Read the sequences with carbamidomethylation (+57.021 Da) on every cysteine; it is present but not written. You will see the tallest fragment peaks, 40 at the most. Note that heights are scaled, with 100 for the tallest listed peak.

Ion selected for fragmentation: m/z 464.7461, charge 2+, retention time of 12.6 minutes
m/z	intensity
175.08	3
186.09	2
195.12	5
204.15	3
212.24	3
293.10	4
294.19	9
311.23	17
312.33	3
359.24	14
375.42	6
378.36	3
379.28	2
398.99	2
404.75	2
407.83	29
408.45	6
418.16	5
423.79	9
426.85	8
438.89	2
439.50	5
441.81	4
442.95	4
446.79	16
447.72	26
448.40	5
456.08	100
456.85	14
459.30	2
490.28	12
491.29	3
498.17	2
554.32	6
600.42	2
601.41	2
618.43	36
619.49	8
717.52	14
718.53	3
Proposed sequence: NPVQDTVR
Estimated confidence: 0.99
Matched intensity: 67%; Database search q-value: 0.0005
Ion assignments: y1 = 175.08, y3 = 375.42, y4 = 490.28, y5 = 618.43, y6 = 717.52, y6²⁺ = 359.24, y7²⁺ = 407.83, b2 = 212.24, b3 = 311.23, b5 = 554.32, y5-H2O = 600.42, b2-NH3 = 195.12, b3-NH3 = 294.19, p-H2O²⁺ = 456.08, y4 13C = 491.29, y5 13C = 619.49, y6 13C = 718.53

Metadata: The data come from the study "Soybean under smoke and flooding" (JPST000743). Recorded for this sample: organism: Glycine max. The digestion used trypsin. Measured on LTQ Orbitrap. MS2 resolution: low (0.5 m/z tolerance).